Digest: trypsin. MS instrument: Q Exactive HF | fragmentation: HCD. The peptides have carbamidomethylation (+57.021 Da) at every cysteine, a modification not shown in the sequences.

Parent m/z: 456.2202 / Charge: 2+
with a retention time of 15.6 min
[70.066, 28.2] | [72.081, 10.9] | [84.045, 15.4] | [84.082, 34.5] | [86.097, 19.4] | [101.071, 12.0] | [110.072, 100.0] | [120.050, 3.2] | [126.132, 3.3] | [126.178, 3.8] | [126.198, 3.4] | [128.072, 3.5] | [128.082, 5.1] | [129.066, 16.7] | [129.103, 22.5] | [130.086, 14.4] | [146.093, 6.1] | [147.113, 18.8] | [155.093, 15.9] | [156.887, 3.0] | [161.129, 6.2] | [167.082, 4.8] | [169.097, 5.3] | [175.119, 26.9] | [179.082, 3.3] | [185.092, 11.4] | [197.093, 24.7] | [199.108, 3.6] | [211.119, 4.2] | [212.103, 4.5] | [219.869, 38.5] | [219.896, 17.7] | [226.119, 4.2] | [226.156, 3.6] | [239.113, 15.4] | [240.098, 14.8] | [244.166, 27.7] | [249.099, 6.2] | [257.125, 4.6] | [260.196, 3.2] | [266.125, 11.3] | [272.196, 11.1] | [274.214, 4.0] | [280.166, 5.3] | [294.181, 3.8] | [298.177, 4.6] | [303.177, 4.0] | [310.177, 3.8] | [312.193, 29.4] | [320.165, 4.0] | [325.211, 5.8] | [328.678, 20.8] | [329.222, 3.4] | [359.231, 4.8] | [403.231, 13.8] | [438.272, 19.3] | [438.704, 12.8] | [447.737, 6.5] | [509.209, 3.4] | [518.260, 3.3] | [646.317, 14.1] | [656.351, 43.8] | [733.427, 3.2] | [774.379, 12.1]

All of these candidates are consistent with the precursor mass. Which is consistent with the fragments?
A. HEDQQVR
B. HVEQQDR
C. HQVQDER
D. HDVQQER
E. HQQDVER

E, namely HQQDVER. Matched fragment ions of the b and y series: 2 for A, 2 for B, 4 for C, 2 for D and 7 for E.

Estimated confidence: secure
Interpreted peaks: 72.081 imm V | 84.045 imm E-H2O | 101.071 imm Q | 110.072 imm H | 175.119 y1 | 249.099 b2-NH3 | 266.125 b2 | 403.231 y3 | 509.209 b4 | 518.260 y4 | 646.317 y5 | 774.379 y6